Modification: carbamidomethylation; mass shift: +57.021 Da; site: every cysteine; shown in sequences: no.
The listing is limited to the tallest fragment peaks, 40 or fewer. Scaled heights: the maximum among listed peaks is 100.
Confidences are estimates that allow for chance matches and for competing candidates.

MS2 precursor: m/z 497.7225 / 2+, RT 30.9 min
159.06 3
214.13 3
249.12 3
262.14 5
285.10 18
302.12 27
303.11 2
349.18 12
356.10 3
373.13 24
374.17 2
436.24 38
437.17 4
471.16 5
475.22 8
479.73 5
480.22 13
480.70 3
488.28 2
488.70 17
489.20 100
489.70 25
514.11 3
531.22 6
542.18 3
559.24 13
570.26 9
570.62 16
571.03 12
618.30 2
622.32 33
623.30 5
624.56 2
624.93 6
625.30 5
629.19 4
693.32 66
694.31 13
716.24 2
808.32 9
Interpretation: WDAWSSSR [almost certain, 99%]
Formula: C44H59N13O14
Intensity explained: 76%
Protein match: Beta-crystallin B3 (Crybb3, Q9JJU9)
Taxon: Mus musculus
Observed mass: 993.430 Da
Labelled peaks: 262.14 is y2, 285.10 is b2-17, 302.12 is b2, 349.18 is y3, 356.10 is b3-17, 373.13 is b3, 374.17 is b3+i, 436.24 is y4, 437.17 is y4+i, 489.20 is precursor-18^2, 489.70 is precursor-17^2, 531.22 is a4, 559.24 is b4, 618.30 is a5, 622.32 is y5, 623.30 is y5+i, 693.32 is y6, 694.31 is y6+i, 808.32 is y7

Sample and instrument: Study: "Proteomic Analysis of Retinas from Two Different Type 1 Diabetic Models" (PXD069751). Sample organism: Mus musculus. Sample conditions: material: retina. The enzyme used for digestion was trypsin. The fragmentation method was CID, and the measurements were made on Orbitrap Eclipse. Fragment m/z values are accurate only to about 0.5.